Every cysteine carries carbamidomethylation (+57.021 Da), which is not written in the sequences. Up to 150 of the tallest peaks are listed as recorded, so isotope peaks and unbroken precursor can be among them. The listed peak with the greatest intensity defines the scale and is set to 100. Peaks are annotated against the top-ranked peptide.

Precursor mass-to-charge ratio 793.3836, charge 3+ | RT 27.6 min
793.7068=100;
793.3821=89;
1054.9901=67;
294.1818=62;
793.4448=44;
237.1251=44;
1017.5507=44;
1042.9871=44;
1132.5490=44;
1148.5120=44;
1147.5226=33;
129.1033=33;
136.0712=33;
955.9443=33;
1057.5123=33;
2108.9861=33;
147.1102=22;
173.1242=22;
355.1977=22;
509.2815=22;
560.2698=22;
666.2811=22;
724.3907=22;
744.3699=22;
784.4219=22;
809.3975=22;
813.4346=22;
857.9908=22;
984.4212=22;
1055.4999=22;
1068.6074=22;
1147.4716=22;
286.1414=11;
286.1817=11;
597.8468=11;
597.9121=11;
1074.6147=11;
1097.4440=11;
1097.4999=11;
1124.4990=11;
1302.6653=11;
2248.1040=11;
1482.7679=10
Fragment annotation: 129.1033 is y1-H2O, 147.1102 is y1, 237.1251 is a2, 294.1818 is y2, 509.2815 is y8++, 793.3821 is precursor+++, 813.4346 is y6, 1017.5507 is y8, 1042.9871 is b17++, 1057.5123 is y17++, 1132.5490 is y9, 1147.5226 is b9
Sequences that fit:
  TYIYRGDDYVDGFLYKDFK (good, 90%)
Elemental formula: C113H156N24O33; Theoretical neutral mass: 2377.1267 Da; Error: +1.0 ppm; Explained intensity: 39%; Backbone bonds with an ion: 7 of 18; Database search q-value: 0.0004; Residues the ladder does not order: T1-Y2, I3-Y9, G12-F13, L14-D17

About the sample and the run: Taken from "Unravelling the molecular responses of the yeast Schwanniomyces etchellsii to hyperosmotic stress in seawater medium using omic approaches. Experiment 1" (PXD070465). Schwanniomyces etchellsii was grown in freshwater-based (YPD) or seawater-based (SW-YPD) medium and sampled at different growth stages. Proteomes were compared to find molecular features behind its halotolerance. Recorded for this sample: organism: Schwanniomyces etchellsii; strain: CECT 11406; material: yeast cells. Digestion was done with trypsin. Data acquired on TripleTOF 6600+.